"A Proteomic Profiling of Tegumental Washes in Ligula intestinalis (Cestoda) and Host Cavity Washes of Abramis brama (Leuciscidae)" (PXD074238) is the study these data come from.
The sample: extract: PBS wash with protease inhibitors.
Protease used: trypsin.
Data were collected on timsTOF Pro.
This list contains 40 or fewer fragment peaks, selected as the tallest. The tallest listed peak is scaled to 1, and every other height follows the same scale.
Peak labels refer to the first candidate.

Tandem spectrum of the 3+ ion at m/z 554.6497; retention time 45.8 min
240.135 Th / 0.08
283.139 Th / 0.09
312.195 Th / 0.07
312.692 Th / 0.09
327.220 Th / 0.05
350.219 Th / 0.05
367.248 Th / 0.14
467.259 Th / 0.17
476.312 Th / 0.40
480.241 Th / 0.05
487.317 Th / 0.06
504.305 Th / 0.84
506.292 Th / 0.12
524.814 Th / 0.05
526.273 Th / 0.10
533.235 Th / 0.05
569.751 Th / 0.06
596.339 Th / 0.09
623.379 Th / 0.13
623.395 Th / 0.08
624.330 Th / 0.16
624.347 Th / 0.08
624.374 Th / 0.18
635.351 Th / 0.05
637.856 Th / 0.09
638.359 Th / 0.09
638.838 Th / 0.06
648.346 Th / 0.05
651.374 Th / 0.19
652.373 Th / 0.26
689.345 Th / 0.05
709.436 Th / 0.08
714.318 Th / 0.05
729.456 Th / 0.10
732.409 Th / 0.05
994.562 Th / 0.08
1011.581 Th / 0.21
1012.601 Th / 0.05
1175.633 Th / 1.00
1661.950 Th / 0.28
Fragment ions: y4 487.317; y6 729.456; y9 1011.581; y9^2+ 506.292; y11^2+ 648.346; b3 367.248; b4 504.305; b5 651.374; b8^2+ 467.259; b10 1175.633; b11^2+ 637.856; y9-17 994.562; b3-17 350.219; a4 476.312; a5 623.379; precursor 1661.950; int. PAN 283.139; b11^2+ isotope 638.359
Top hit: RIPHFPANLEVLQK, probability 0.90
Modified residues: none
Elemental formula: C77H124N22O19
Precursor error: -8.4 ppm
Matched intensity: 69%
Measured neutral mass: 1660.927 Da